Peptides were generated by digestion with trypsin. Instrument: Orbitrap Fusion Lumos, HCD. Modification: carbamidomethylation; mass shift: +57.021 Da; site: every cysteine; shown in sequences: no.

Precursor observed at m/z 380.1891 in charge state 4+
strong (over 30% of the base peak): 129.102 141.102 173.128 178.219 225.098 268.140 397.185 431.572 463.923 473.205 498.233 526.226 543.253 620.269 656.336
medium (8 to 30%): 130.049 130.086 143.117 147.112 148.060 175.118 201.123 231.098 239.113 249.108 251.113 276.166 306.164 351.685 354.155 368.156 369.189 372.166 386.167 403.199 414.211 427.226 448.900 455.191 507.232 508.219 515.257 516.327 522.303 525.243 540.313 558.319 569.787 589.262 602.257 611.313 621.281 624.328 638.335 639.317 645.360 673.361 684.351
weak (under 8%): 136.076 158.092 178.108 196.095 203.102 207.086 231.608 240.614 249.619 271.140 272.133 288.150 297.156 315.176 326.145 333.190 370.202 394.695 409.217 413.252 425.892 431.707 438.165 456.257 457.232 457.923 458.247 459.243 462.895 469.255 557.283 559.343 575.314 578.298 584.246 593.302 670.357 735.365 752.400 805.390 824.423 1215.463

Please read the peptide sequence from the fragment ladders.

Precursor m/z 380.1891, charge 4+, neutral mass 1516.727 Da.

From the C-terminus, the y series, with water plus one proton (19.018) as its origin:
y1 148.060: +129.042 = E
y2 249.108: +101.048 = T
y3 386.167: +137.059 = H
y4 473.205: +87.038 = S
y5 620.269: +147.064 = F
Between the last y ion and the whole peptide (MH+): 897.47 = a stretch of undetermined residues

Reading from the N-terminal end, the b series starts at a proton (1.007):
b(n) 414.211: +413.204 = a stretch of undetermined residues
b(n) 543.253: +129.042 = E
b(n) 656.336: +113.083 = L/I

b 656.336 plus y 620.269 differs from the neutral mass plus two protons by 242.14 = a gap consistent with E + L/I, or K + N

Together the steps give [413.204]EL[242.14]FSHTE, with each open stretch written as its mass. Each L may be isoleucine.

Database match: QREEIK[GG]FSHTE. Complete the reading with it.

413.204 Da is QRE, whose residues add up to 413.202.
242.14 Da is K[GG], whose residues add up to 242.138.
The peptide's calculated mass is 1516.727 Da.

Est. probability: 99%
Assigned peaks: 526.226 = b4-17, 656.336 = b5, 268.140 = b2-17, 543.253 = b4, 397.185 = b3-17, 473.205 = y4, 620.269 = y5, 368.156 = y3-18, 602.257 = y5-18, 455.191 = y4-18, 249.108 = y2, 386.167 = y3, 525.243 = b4-18, 639.317 = b5-17, 372.166 = int FSH, 354.155 = int FSH-18, 148.060 = y1, 414.211 = b3, 231.098 = y2-18, 130.049 = y1-18, 515.257 = a4, 326.145 = int SHT, 272.133 = b4^2+, 431.707 = y6^2+